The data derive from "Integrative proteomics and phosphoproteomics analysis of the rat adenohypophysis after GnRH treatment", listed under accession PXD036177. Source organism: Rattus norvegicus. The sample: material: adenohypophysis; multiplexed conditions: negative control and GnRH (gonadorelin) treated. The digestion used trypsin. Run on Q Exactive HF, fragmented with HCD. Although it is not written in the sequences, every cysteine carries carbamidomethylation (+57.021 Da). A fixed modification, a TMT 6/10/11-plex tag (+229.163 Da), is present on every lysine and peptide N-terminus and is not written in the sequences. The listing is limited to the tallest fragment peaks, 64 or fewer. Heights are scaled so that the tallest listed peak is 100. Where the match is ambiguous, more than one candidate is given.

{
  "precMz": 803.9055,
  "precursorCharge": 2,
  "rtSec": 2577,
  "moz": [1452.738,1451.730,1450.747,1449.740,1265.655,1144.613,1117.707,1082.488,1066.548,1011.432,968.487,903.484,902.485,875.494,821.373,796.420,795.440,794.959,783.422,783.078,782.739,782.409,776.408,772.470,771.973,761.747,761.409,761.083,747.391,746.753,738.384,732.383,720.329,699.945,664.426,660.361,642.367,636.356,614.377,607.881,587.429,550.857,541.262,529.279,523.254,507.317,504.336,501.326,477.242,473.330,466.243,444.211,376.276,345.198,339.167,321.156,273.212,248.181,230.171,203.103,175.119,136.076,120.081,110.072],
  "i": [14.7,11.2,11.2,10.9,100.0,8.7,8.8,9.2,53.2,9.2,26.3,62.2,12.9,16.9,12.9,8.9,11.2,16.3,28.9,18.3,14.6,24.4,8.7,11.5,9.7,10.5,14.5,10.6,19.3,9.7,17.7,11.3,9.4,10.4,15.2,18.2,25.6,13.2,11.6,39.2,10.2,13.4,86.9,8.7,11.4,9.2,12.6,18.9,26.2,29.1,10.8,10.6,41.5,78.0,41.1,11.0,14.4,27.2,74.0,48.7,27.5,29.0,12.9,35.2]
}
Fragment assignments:
203.103  y2 +PS
444.211  y5 +PGS
541.262  y6 +P
660.361  b4
747.391  b5 +S
903.484  b7 +GV
1066.548  b8 +Y
523.254  y6-18
273.212  a1
875.494  a7
339.167  int(PPGS)
136.076  immonium Y
230.171  whole tag
Sequence: AMLDSGVYPPGSPS
Probability correct: 80%